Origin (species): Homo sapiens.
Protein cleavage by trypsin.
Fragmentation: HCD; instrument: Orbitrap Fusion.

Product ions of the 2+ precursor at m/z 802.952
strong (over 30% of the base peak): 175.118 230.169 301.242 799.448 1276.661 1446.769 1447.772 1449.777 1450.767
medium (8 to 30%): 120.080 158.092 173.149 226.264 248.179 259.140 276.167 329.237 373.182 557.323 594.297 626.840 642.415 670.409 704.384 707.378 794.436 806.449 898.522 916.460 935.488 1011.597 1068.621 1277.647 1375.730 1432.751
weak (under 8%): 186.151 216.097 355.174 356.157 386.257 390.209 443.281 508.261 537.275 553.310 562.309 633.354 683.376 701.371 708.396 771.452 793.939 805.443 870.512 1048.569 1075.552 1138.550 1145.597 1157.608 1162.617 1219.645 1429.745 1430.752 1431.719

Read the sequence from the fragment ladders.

Given a precursor m/z of 802.952 and a charge of 2+, the neutral mass equals 1603.889 Da.

y series, reading in from the C-terminus, initial value water plus a proton (19.018):
y1 175.118: +156.100 = R
y2 276.167: +101.049 = T
y3 390.209: +114.042 = N
y4 537.275: +147.066 = F
y5 594.297: +57.022 = G
y6 707.378: +113.081 = L/I
y7 806.449: +99.071 = V
y8 935.488: +129.039 = E
y9 1048.569: +113.081 = L/I
y10 1162.617: +114.048 = N
y11 1219.645: +57.028 = G
y12 1276.661: +57.016 = G
Gap from the last y ion to MH+: 328.24 = V with the terminal +229.16

b series, reading in from the N-terminus, initial value a proton (1.007):
b1 329.237: +328.230 = V with the terminal +229.16
b2 386.257: +57.020 = G
b3 443.281: +57.024 = G
b4 557.323: +114.042 = N
b5 670.409: +113.086 = L/I
b6 799.448: +129.039 = E
b7 898.522: +99.074 = V
b8 1011.597: +113.075 = L/I
b9 1068.621: +57.024 = G

Matched peptide: [+229.1629]-VGGNIEVLGFNTR. Calculated mass: 1603.888 Da. The mass differences alone cannot distinguish L from I.

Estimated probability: 99%
Annotation: 120.080 is Imm-F, 158.092 is y1-NH3, 175.118 is y1, 216.097 is int(NT), 230.169 is whole tag, 259.140 is y2-NH3, 276.167 is y2, 301.242 is a1, 329.237 is b1, 373.182 is y3-NH3, 386.257 is b2, 390.209 is y3, 443.281 is b3, 537.275 is y4, 557.323 is b4, 594.297 is y5, 642.415 is a5, 670.409 is b5, 707.378 is y6, 771.452 is a6, 793.939 is precursor-H2O²⁺, 794.436 is precursor-NH3²⁺, 799.448 is b6, 806.449 is y7, 898.522 is b7, 935.488 is y8, 1011.597 is b8, 1048.569 is y9, 1068.621 is b9, 1145.597 is y10-NH3, 1162.617 is y10, 1219.645 is y11, 1276.661 is y12